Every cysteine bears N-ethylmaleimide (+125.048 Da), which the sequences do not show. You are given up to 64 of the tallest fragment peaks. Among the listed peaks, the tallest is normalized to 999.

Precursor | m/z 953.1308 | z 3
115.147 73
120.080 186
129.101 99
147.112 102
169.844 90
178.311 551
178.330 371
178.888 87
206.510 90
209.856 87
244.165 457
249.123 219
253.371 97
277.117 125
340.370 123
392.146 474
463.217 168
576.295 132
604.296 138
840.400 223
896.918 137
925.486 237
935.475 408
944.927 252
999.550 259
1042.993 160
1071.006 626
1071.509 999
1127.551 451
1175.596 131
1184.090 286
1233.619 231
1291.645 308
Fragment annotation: 147.112 is y1 +K; 244.165 is y2 +P; 1071.006 is y20^2; 1127.551 is y21^2 +L; 1184.090 is y22^2 +L; 277.117 is b2 +FE; 392.146 is b3 +D; 604.296 is b5 +VL; 129.101 is y1-H2O; 249.123 is a2; 120.080 is imm. F; 1071.509 is y20^2+i
Potential peptides:
1) FEDVLLGQYTASGDKPGYLDDETVPK | fairly confident, 90%
PTMs: none | Precursor mass error: +0.0 ppm | Bonds covered: 7 of 25 | Precursor neutral mass: 2856.371 Da | Stretches of unproven order: F1-E2, G7-V24

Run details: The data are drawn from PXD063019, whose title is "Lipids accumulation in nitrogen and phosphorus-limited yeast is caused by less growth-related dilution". The study's record names Yarrowia lipolytica and Rhodotorula toruloides. Experimental condition: strain: IFO0880; material: cells; method: label-free data-dependent acquisition, Orbitrap Fusion Lumos. Enzyme used for proteolysis: trypsin. For these spectra the fragmentation method was HCD.